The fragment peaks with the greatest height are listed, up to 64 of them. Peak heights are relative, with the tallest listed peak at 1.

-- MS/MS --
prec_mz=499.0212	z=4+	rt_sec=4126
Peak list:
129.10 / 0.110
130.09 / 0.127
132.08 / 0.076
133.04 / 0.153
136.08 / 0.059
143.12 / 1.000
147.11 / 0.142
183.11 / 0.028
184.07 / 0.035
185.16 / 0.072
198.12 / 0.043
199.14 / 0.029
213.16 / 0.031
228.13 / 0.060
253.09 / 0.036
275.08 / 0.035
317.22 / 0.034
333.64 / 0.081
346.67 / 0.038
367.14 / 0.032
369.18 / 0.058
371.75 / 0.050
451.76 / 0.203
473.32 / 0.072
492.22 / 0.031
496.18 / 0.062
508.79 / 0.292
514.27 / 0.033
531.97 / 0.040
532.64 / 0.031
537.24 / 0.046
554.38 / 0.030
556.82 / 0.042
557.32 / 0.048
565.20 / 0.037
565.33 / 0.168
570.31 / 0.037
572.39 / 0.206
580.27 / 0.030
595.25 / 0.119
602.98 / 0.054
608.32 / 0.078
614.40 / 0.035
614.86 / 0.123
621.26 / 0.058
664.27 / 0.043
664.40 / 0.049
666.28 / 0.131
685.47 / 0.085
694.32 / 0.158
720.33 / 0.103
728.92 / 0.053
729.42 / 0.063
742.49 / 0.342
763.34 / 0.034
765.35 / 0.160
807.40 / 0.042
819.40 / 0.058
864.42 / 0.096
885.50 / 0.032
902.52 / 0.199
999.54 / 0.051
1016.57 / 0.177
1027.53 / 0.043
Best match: LNDH[Carbamidomethyl]EVVINC[Carbamidomethyl]GIVRGLK, tentative; or [Carbamidomethyl]-LNDHEVVINC[Carbamidomethyl]GIVRGLK, doubtful; or LND[Carbamidomethyl]HEVVINC[Carbamidomethyl]GIVRGLK, doubtful
Localization is not certain.
Protein match: Protein enabled (LOC113505047, A0A7E5WRE6)
Protein positions: 91-107
Protein's organism: Trichoplusia ni
Marked peaks for the first candidate: 129.10 y1-H2O+ | 130.09 y1-NH3+ | 133.04 immonium C(cam) | 147.11 y1+ | 185.16 VI-CO internal | 199.14 VV internal | 213.16 VI internal | 228.13 b2+ | 275.08 NC[Carbamidomethyl] internal | 317.22 y3+ | 333.64 b5++ | 371.75 y7++ | 451.76 y8++ | 473.32 y4+ | 508.79 y9++ | 537.24 b4+ | 556.82 y10-NH3++ | 557.32 y10-NH3++ iso1 | 565.33 y10++ | 572.39 y5+ | 614.86 y11++ | 664.40 y12++ | 666.28 b5+ | 685.47 y6+ | 728.92 y13++ | 729.42 y13++ iso1 | 742.49 y7+ | 765.35 b6+ | 864.42 b7+ | 885.50 y8-NH3+ | 902.52 y8+ | 999.54 y9-NH3+ | 1016.57 y9+

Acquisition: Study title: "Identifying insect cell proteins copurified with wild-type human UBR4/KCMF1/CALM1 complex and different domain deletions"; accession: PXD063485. Source organism: Trichoplusia ni. Experimental condition: strain: High Five cells; material: purified recombinant human UBR4/KCMF1/CALM1 complex with copurified insect proteins; extract: HisTrap affinity and size-exclusion purification. The digestion used trypsin. The spectra come from Orbitrap Exploris 480, and fragmentation was by HCD.